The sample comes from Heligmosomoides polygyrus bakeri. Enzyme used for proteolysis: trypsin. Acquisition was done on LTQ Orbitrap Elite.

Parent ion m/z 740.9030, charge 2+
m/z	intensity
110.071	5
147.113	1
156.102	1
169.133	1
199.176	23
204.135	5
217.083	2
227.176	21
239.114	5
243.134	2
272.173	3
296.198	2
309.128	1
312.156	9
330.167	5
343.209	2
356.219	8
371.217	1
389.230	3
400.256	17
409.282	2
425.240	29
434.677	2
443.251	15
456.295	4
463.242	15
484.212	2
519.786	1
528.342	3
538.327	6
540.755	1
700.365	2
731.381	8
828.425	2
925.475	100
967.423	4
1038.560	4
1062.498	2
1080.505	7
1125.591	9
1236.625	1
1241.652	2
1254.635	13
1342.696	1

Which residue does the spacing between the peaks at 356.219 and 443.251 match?
The distance between the peaks is 87.032, which fits the residue mass of serine (S), 87.032.

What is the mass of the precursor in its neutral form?
1479.791 Da, where the mass equals 2 times (m/z − 1.00728).

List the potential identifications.
- IIESIPQEDLAPR (99%)

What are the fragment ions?
y8 = 925.48, b4-H2O = 425.24, b2 = 227.18, b4 = 443.25, y8++ = 463.24, y11 = 1254.64, y10 = 1125.59, internal-IES-H2O = 312.16, b3 = 356.22, b5-H2O = 538.33, internal-IES = 330.17, y9 = 1038.56, y4 = 456.30, y2 = 272.17, internal-IE = 243.13, y3 = 343.21, y7 = 828.43, y6 = 700.37, internal-ES = 217.08, y11-H2O = 1236.63, y9++ = 519.79

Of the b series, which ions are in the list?
b2, b3 and b4.